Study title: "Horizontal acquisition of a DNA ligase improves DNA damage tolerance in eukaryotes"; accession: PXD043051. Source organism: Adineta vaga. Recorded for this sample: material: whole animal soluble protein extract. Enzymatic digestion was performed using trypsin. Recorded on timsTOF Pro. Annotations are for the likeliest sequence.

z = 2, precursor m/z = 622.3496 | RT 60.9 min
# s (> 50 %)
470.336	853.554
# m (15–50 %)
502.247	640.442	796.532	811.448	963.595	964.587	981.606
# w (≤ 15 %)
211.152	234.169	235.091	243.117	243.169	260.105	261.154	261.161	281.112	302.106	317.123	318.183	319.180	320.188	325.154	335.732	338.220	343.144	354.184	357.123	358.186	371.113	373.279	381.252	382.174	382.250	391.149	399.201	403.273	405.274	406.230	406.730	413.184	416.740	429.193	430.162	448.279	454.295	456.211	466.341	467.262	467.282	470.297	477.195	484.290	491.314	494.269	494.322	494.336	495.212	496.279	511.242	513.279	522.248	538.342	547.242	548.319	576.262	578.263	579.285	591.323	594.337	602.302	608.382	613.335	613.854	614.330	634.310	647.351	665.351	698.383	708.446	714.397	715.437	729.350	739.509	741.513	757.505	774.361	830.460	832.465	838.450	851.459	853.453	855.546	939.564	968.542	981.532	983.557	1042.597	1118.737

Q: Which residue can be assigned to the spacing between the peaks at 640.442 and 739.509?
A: Delta = 99.067; match: valine (V) (residue mass 99.068).

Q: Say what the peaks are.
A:
a2 235.091
y2-NH3 243.169
internal MQ 260.105
y3 373.279
internal GIPL 381.252
b3 391.149
b4-H2O 430.162
y4 470.336
y10++ 491.314
y11-NH3++ 548.319
prec-H2O++ 613.335
y6 640.442
y7 739.509
b8 774.361
y8 796.532
y9 853.554
y10-NH3 964.587
y10 981.606

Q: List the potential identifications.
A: MMQGGVGIPLIK (99%)

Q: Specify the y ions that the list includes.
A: y3, y4, y6, y7, y8, y9 and y10.

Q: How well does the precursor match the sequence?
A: Theory gives m/z 622.3487; the error is then +1.5 ppm.

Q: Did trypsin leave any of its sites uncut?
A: Zero missed sites.